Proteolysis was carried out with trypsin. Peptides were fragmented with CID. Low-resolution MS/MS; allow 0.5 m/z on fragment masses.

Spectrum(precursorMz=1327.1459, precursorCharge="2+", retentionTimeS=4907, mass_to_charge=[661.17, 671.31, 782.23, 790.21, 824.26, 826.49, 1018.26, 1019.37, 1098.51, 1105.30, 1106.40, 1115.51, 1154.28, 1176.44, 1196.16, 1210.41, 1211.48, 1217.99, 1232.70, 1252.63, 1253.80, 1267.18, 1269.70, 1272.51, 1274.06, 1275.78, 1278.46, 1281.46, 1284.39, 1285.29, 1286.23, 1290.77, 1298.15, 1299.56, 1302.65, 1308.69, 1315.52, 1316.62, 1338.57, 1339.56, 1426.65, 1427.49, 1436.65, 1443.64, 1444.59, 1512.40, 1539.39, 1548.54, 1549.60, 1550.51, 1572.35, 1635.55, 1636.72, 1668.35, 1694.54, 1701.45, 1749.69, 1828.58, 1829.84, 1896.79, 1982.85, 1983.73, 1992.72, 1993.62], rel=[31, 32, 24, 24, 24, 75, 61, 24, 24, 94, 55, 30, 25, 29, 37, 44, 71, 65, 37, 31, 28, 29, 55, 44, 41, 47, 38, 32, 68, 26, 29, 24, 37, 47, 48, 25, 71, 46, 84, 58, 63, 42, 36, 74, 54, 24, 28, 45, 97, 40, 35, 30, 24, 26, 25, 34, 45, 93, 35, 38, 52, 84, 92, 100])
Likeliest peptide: YVWLVYEQEQPLSCDEPILSNK
Probability correct: 0.90
PTMs: none; Formula: C121H181N27O38S; Monoisotopic mass: 2652.2782 Da; Matched intensity: 42%; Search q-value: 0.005; Measured neutral mass: 2652.277 Da; Stretches of unproven order: Y1-V2, W3-V5, E7-Q8, P11-L12, C14-E16, P17-K22
Peaks accounted for: y(6) (671.31); y(9) (1018.26); y(10) (1105.30); y(12) (1315.52); y(13) (1443.64); y(14) (1572.35); y(16) (1829.84); y(17) (1992.72); y(20)++ (1196.16); b(5) (661.17); b(6) (824.26); b(9) (1210.41); b(10) (1338.57); b(12) (1548.54); b(13) (1635.55); b(16) (1982.85); y(7)-H2O (782.23); y(9) iso1 (1019.37); y(10) iso1 (1106.40); y(12) iso1 (1316.62); b(10) iso1 (1339.56); y(13) iso1 (1444.59); b(13) iso1 (1636.72); y(17) iso1 (1993.62)